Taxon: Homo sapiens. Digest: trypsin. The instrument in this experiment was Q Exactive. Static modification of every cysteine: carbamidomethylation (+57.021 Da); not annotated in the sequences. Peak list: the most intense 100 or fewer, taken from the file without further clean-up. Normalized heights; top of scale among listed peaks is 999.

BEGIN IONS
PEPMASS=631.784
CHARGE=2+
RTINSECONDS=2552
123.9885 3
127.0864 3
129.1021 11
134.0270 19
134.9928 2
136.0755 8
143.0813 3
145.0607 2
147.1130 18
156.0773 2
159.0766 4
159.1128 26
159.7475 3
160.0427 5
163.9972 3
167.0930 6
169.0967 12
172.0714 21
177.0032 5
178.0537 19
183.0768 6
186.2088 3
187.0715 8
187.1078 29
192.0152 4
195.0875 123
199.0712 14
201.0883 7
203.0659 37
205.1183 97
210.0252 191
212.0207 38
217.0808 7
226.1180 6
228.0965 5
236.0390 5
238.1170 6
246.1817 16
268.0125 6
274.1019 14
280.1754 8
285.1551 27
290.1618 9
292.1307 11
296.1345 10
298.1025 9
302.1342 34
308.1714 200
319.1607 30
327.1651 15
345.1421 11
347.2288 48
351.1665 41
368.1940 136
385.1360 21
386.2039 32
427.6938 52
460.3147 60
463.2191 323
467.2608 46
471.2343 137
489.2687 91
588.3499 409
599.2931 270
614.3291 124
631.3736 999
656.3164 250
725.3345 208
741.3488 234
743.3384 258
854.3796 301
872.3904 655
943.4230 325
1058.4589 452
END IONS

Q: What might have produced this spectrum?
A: GHIYQGSEADSV
Reliability: secure, 99%
Not ruled out: none

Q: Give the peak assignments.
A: [(136.08, "imm(Y)"), (145.06, "GS internal"), (159.08, "AD-CO internal"), (167.09, "a2"), (183.08, "EA-H2O internal"), (187.07, "AD internal"), (187.11, "y2-H2O"), (195.09, "b2"), (199.07, "SE-H2O internal"), (201.09, "EA internal"), (203.07, "DS internal"), (205.12, "y2"), (217.08, "SE internal"), (274.10, "GSE internal"), (280.18, "a3"), (290.16, "b3-H2O"), (292.13, "YQ internal"), (302.13, "y3-H2O"), (308.17, "b3"), (345.14, "GSEA internal"), (427.69, "b8-H2O²⁺"), (471.23, "b4"), (599.29, "b5"), (656.32, "b6"), (725.33, "b7-H2O"), (854.38, "b8-H2O"), (872.39, "b8"), (943.42, "b9"), (1058.46, "b10")]

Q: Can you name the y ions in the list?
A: y2.

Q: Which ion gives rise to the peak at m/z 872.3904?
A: The signal at m/z 872.3904 is annotated b8: the first 8 residues (GHIYQGSE), charge 1+.

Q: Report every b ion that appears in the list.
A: b2, b3, b4, b5, b6, b8, b9 and b10.

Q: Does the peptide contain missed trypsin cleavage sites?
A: The peptide contains none.